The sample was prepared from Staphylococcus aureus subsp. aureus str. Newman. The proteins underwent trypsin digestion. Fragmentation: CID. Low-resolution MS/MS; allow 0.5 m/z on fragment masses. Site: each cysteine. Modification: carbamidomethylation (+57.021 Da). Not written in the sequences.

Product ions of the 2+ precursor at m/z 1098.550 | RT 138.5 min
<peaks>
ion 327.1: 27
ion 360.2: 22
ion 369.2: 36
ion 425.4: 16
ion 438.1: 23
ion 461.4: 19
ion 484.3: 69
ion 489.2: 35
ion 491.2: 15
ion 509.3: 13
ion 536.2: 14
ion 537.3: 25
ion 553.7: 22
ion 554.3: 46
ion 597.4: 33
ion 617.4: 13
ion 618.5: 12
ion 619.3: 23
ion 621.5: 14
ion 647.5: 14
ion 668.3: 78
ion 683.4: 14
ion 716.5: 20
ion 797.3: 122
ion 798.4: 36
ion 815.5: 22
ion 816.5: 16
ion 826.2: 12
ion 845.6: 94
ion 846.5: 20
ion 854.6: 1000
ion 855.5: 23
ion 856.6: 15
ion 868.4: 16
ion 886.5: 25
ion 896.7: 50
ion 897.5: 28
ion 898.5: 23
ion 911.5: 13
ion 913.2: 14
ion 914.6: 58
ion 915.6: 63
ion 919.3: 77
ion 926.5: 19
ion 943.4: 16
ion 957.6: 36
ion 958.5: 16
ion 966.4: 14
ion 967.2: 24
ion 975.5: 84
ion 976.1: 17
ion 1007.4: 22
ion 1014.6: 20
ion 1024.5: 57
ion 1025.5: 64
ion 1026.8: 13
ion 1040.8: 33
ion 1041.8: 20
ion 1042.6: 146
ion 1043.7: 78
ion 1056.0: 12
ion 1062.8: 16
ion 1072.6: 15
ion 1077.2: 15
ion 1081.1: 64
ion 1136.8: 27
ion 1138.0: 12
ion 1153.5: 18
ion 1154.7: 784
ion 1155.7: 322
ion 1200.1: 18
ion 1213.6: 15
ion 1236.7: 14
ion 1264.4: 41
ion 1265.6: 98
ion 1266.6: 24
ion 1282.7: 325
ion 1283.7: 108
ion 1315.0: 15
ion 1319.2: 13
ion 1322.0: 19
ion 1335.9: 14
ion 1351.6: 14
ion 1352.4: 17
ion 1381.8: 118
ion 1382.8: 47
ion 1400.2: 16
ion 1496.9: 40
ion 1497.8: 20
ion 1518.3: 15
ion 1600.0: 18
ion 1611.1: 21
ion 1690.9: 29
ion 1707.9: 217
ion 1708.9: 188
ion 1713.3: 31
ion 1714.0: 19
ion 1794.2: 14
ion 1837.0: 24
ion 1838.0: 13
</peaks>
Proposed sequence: VFLEPNDVQPMEEAIDALR(+10), probability 99%
Theoretical neutral mass: 2195.0808 Da
Matched intensity: 73%
Precursor neutral mass: 2195.085 Da
Order not shown by the fragments: V1-F2, P5-N6, P10-M11, A17-R19
Fragment assignments: 369.2 is y3, 484.3 is y4, 597.4 is y5, 668.3 is y6, 926.5 is y8, 1154.7 is y10, 1282.7 is y11, 1381.8 is y12, 1496.9 is y13, 1707.9 is y15, 854.6 is y15^2, 1837.0 is y16, 975.5 is y17^2, 360.2 is b3, 489.2 is b4, 815.5 is b7, 914.6 is b8, 1042.6 is b9, 1265.6 is y11-NH3, 1690.9 is y15-NH3, 845.6 is y15-H2O^2, 1024.5 is b9-H2O, 1025.5 is b9-NH3, 886.5 is a8, 1014.6 is a9, 1043.7 is b9+i, 1155.7 is y10+i, 1266.6 is y11-NH3+i, 1283.7 is y11+i, 1382.8 is y12+i, 1497.8 is y13+i, 1708.9 is y15+i, 1838.0 is y16+i